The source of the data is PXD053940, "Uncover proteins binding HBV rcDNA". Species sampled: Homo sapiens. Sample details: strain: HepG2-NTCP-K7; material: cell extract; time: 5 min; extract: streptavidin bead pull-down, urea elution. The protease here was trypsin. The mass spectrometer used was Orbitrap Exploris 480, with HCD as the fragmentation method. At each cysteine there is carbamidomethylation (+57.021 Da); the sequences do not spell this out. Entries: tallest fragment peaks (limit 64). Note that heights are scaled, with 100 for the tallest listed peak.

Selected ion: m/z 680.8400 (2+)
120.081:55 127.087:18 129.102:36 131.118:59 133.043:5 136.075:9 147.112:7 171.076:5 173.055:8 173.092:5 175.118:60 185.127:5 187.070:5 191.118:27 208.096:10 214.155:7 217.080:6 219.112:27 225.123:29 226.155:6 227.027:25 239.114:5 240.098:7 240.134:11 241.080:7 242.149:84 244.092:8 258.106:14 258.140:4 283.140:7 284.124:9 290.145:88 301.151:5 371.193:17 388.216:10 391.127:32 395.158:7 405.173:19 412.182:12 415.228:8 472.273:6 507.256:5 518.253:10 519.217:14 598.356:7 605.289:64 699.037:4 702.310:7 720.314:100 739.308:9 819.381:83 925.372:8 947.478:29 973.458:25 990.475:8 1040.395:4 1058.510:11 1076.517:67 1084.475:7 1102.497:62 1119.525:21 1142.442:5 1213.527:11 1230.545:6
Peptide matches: {"IQEK[Carbamyl]VDSIDDR": 0.90}
PTMs: carbamylation on K4; Molecular formula: C55H93N17O23; Calculated mass: 1359.6630 Da; Precursor error: +1.8 ppm; Explained intensity: 53%; Cleavages seen: 9 of 10; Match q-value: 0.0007; Source protein: Spectrin beta chain, non-erythrocytic 1 (SPTBN1, Q01082); Protein positions: 1246-1256; Taxon: Homo sapiens; Precursor neutral mass: 1359.665 Da
Ions assigned:
y1: 175.118
a2: 214.155
b2-17: 225.123
int(QE-18): 240.098
b2: 242.149
int(QE): 258.106
int(EK[Carbamyl]-18): 283.140
y2: 290.145
int(EK[Carbamyl]): 301.151
b3: 371.193
y3: 405.173
y4: 518.253
y5: 605.289
y6-18: 702.310
y6: 720.314
y7: 819.381
y8-17: 973.458
y8: 990.475
y9-17: 1102.497
y9: 1119.525